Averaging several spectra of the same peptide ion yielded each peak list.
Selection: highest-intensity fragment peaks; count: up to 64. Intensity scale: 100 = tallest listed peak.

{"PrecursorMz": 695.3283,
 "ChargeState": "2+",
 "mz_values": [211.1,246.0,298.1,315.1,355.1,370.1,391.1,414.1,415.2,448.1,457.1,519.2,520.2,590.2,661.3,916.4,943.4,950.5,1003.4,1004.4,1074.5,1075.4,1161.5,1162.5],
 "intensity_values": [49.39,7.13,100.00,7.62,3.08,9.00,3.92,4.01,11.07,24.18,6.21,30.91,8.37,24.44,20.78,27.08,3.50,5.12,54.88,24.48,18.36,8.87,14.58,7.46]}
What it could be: {"(ac)-SVSASSPAAAAGDEK": "secure, 99%"}
Elemental formula: C56H92N16O25
Theoretical neutral mass: 1388.6420 Da
Fragment ions: 298.1 b3-18, 1003.4 y11, 211.1 b2-18, 519.2 y5, 916.4 y10, 1004.4 y11 isotope, 590.2 y6, 448.1 y4, 661.3 y7, 1074.5 y12, 1161.5 y13, 415.2 y9^2, 370.1 b4-17, 1075.4 y12 isotope, 520.2 y5 isotope, 1162.5 y13 isotope, 457.1 b5-17, 391.1 y3

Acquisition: In terms of species, the sample is from Zea mays. Fragmentation by HCD. Fragment tolerance: 0.5 m/z.